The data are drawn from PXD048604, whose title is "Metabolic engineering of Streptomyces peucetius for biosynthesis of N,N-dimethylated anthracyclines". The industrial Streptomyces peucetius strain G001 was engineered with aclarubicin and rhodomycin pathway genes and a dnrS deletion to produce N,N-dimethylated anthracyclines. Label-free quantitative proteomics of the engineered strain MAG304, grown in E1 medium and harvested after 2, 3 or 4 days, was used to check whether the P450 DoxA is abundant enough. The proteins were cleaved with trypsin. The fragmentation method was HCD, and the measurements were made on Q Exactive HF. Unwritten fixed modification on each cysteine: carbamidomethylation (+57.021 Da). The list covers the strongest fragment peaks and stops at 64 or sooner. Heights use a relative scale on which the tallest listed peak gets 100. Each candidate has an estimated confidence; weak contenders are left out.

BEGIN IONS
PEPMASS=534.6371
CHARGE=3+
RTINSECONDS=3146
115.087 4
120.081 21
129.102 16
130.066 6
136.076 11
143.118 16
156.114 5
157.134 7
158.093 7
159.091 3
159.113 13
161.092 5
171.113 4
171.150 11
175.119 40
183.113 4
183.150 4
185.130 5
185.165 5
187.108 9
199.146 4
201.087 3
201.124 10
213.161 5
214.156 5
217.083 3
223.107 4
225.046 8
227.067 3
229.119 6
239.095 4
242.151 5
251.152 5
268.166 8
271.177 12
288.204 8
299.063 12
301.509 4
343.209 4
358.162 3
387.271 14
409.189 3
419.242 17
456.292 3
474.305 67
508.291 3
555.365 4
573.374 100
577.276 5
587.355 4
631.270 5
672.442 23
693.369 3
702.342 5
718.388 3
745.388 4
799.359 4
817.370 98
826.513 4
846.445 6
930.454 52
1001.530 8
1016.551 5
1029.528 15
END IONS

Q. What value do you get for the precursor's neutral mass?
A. 1600.889 Da, which is the difference m/z − 1.00728 multiplied by 3.

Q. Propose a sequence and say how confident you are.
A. SVRETEDLVVSVLR (near certain, 99%)

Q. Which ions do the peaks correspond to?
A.
mz,ion
158.093,y_1-NH3
159.113,a_2
171.150,VV-CO internal
175.119,y_1
185.165,LV-CO internal
187.108,b_2
199.146,VV internal
201.124,DL-CO internal
213.161,LV internal
229.119,DL internal
271.177,y_2-NH3
288.204,y_2
343.209,b_3
358.162,EDL internal
387.271,y_3
409.189,b_7²⁺
456.292,y_4-H2O
474.305,y_4
555.365,y_5-H2O
573.374,y_5
672.442,y_6
702.342,b_6
799.359,b_7-H2O
817.370,b_7
930.454,b_8
1001.530,a_9
1029.528,b_9

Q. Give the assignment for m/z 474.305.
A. At m/z 474.305 the ion is y_4, which denotes the last 4 residues (SVLR), charge 1+.